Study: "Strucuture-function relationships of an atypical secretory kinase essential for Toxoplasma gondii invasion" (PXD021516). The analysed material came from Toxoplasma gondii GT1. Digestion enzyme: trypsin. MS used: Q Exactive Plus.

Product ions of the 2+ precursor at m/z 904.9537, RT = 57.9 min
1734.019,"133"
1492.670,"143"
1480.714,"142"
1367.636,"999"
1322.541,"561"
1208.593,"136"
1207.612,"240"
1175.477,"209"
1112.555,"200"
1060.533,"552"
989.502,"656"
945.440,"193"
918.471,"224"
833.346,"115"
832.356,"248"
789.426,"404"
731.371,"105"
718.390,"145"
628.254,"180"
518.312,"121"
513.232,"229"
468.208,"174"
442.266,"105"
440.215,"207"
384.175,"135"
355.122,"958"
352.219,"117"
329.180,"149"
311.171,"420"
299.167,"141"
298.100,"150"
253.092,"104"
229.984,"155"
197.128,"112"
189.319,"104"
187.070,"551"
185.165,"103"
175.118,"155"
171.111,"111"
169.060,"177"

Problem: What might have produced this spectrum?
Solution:
1) LSQIC[+57.0215]FAAEAAEMIVR: 99%

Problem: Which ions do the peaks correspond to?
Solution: y1 at 175.118 | y4 at 518.312 | y6 at 718.390 | y7 at 789.426 | y8 at 918.471 | y9 at 989.502 | y10 at 1060.533 | y11 at 1207.612 | y12 at 1367.636 | y13 at 1480.714 | b3 at 329.180 | b4 at 442.266 | b3-H2O at 311.171
Probable second peptide in the scan: EGEGLFDDLGFDHDEL/2 at m/z 904.39, with b2 at 187.070 | y4 at 513.232 | y5 at 628.254 | y10 at 1175.477 | y11 at 1322.541